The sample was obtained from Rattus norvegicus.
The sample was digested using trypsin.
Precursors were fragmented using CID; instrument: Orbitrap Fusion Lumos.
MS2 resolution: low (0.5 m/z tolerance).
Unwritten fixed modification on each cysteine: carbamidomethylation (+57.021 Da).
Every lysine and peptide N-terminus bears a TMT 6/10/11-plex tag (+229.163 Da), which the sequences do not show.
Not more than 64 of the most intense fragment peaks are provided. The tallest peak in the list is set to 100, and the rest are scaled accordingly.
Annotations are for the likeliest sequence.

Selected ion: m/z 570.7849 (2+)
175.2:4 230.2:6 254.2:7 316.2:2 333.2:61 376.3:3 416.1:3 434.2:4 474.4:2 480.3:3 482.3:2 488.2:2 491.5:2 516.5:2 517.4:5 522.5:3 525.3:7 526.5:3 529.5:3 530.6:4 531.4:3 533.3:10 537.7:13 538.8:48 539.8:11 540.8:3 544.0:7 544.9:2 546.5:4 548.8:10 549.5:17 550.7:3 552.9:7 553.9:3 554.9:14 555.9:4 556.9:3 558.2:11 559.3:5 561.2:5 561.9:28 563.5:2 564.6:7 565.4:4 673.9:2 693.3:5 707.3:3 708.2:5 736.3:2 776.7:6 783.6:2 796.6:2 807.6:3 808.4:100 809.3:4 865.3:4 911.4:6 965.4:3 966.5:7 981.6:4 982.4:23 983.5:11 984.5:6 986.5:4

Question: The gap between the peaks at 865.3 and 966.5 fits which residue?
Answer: The spacing comes out at 101.2. That corresponds to threonine (T), residue mass 101.0.

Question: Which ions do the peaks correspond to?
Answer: {"y1": 175.2, "y3": 333.2, "y6": 707.3, "b2": 434.2, "b3": 533.3, "b4": 693.3, "b5": 808.4, "b6": 865.3, "b7": 966.5, "y3-NH3": 316.2, "parent-H2O++": 561.9, "b5 iso1": 809.3}

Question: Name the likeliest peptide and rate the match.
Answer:
  GFVCDGTR - 0.98

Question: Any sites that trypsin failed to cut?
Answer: Missed cleavages: none.